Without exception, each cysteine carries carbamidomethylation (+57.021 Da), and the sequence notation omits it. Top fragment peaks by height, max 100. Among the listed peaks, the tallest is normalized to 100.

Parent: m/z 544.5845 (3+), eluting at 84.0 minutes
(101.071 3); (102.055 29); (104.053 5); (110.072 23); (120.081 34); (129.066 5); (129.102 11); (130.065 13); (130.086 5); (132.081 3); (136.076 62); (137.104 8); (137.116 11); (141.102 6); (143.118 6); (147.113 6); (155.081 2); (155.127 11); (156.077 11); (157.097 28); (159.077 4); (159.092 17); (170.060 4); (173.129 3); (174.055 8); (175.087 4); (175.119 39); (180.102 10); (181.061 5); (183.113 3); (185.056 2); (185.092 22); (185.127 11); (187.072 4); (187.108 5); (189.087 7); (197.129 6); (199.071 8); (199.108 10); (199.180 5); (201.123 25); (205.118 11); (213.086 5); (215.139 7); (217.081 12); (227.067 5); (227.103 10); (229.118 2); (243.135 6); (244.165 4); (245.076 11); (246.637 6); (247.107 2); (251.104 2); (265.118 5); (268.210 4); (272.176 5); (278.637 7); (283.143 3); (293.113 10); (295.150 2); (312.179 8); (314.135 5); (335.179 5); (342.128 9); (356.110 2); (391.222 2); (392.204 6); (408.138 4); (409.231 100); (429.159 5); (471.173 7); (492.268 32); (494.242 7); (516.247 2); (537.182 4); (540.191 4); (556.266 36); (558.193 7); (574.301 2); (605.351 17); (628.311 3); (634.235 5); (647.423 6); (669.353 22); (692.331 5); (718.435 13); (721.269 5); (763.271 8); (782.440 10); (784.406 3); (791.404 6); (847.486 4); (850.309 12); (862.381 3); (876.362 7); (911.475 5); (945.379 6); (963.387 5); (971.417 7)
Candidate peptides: {"SPEDEYELLM[Oxidation]PHR": 0.99}
Elemental formula: C70H106N18O25S | Bond coverage: 10 of 12 | From protein: Germinal center-associated signaling and motility protein (GCSAM, Q8N6F7) | Measured neutral mass: 1630.732 Da | Residues the ladder does not order: S1-P2, E5-Y6
Fragment assignments: 175.119 [y1]; 312.179 [y2]; 409.231 [y3]; 205.118 [y3++]; 556.266 [y4]; 278.637 [y4++]; 669.353 [y5]; 335.179 [y5++]; 782.440 [y6]; 911.475 [y7]; 185.092 [b2]; 314.135 [b3]; 429.159 [b4]; 721.269 [b6]; 850.309 [b7]; 963.387 [b8]; 295.150 [y2-NH3]; 391.222 [y3-H2O]; 392.204 [y3-NH3]; 492.268 [y4-CH4SO]; 246.637 [y4-CH4SO++]; 605.351 [y5-CH4SO]; 718.435 [y6-CH4SO]; 540.191 [b5-H2O]; 945.379 [b8-H2O]; 157.097 [a2]; 199.108 [int. PE-CO]; 215.139 [int. EL-CO]; 217.081 [int. ED-CO]; 227.067 [int. ED-H2O]; 227.103 [int. PE]; 243.135 [int. EL]; 245.076 [int. ED]; 265.118 [int. EY-CO]; 293.113 [int. EY]; 342.128 [int. PED]; 408.138 [int. DEY]; 471.173 [int. PEDE]; 537.182 [int. EDEY]; 634.235 [int. PEDEY]; 102.055 [imm. E]; 104.053 [imm. M]; 110.072 [imm. H]; 136.076 [imm. Y]

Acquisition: Source species: Homo sapiens. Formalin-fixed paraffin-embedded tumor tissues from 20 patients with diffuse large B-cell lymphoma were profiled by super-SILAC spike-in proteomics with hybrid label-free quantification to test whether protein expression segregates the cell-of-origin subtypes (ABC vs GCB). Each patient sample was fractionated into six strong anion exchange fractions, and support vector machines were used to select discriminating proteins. The sample: material: formalin-fixed paraffin-embedded tumor tissue; clinical group: diffuse large B-cell lymphoma; mixed: patient tumor and super-SILAC cell line standard; extract: tryptic peptides, strong anion exchange fractionation. The peptides result from digestion with trypsin. Ion dissociation was performed by HCD.